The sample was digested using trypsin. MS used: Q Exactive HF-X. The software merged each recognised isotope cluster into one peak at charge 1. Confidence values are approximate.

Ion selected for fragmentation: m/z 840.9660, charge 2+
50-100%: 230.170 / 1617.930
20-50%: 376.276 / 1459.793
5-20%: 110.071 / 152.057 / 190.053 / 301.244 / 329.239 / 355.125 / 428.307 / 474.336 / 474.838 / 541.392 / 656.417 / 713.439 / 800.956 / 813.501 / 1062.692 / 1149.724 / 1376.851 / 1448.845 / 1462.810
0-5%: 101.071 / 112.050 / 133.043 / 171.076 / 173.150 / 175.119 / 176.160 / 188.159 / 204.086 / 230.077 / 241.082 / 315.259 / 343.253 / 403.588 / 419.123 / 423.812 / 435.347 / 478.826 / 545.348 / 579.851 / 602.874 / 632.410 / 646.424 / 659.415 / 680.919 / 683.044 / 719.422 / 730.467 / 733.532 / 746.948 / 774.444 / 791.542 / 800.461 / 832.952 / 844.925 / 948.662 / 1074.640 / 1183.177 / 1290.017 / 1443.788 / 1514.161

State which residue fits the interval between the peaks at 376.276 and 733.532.
Delta = 357.256; match: lysine (K) with a TMT 6/10/11-plex tag (residue mass 357.258).

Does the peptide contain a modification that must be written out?
Yes. What should be reported: acetylation on the N-terminus, oxidation on M1, a TMT 6/10/11-plex tag on K9 and a TMT 6/10/11-plex tag on K10.

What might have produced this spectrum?
[+42.0106]-M[+15.9949]DNLSDTLK[+229.1629]K[+229.1629] - 0.99

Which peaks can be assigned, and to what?
tag ion = 230.170 | y(1) = 376.276 | y(6) = 1149.724 | y(8) = 1376.851 | y(5) = 1062.692 | b(1) = 190.053 | b(3)-CH4SO = 355.125 | y(2) = 733.532 | b(3) = 419.123 | b(2)-CH4SO = 241.082

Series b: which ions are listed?
b1 and b3.

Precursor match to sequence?
Expected m/z 840.9658; deviation +0.3 ppm.